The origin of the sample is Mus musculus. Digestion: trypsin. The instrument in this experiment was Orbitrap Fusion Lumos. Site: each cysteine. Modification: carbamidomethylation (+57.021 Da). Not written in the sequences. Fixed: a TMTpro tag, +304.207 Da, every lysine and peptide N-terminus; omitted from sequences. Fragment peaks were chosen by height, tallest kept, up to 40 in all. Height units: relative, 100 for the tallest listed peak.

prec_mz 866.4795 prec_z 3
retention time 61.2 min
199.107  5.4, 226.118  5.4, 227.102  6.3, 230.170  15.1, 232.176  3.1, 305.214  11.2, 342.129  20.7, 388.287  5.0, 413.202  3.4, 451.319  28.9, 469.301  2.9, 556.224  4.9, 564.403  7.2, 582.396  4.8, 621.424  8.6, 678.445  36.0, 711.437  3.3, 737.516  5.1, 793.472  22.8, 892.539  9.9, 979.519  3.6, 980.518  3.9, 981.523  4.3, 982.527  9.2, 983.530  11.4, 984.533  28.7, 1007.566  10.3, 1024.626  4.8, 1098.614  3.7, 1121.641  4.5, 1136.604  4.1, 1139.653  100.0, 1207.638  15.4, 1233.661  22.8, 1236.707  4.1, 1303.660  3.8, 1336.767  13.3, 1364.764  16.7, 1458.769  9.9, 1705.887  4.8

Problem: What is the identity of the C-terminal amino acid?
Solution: Lysine, i.e. K.

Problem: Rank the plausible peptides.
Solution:
1. KEASDPQPEDVDGGLK | firm, 99%

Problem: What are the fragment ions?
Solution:
451.319: y1+
564.403: y2+
621.424: y3+
678.445: y4+
793.472: y5+
892.539: y6+
1007.566: y7+
1136.604: y8+
1233.661: y9+
1458.769: y11+
737.516: b1+
469.301: b3++
1024.626: b4+
1139.653: b5+
1236.707: b6+
1364.764: b7+
1705.887: b10+
1121.641: b5-H2O+
1336.767: a7+
199.107: internal PE-CO
226.118: internal PQ
227.102: internal PE
342.129: internal PED
556.224: internal PEDVD
305.214: whole tag

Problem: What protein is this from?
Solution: F-actin-capping protein subunit alpha-1 (Capza1, P47753), residues 103 to 118.

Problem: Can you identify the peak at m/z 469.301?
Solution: Peak at m/z 469.301, assigned b3++: the first 3 residues (KEA), charge 2+.

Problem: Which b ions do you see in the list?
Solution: b1, b3, b4, b5, b6, b7 and b10.